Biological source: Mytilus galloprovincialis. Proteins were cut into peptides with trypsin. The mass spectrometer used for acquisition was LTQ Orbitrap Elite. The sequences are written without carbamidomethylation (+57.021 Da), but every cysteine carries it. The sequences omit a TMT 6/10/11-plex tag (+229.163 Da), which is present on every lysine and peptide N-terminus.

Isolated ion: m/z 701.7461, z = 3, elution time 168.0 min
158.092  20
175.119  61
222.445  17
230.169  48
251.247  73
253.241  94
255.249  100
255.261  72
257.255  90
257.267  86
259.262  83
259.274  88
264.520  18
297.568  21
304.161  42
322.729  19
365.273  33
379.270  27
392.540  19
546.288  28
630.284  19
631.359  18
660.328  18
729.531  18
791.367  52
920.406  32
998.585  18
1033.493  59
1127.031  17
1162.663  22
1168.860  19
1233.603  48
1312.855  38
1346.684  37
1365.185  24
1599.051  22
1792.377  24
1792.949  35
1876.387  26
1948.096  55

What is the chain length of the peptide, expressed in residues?
Its length is 14 residues.

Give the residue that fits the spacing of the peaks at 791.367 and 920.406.
Delta = 129.039; match: glutamate (E) (residue mass 129.043).

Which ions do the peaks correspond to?
175.119 → y1 +R
304.161 → y2 +E
546.288 → y4 +LE
660.328 → y5 +N
791.367 → y6 +M
920.406 → y7 +E
1033.493 → y8 +L
1233.603 → y10 +SL
1346.684 → y11 +L
322.729 → b2²⁺ +KG
379.270 → b3²⁺ +I
1312.855 → b8
158.092 → y1-NH3
729.531 → a3
230.169 → cleaved tag

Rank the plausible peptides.
1) KGILSLLEMNLEER (0.99)

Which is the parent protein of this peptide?
Vitellogenin (MGAL_10B083961, A0A8B6F3S5), residues 143 to 156.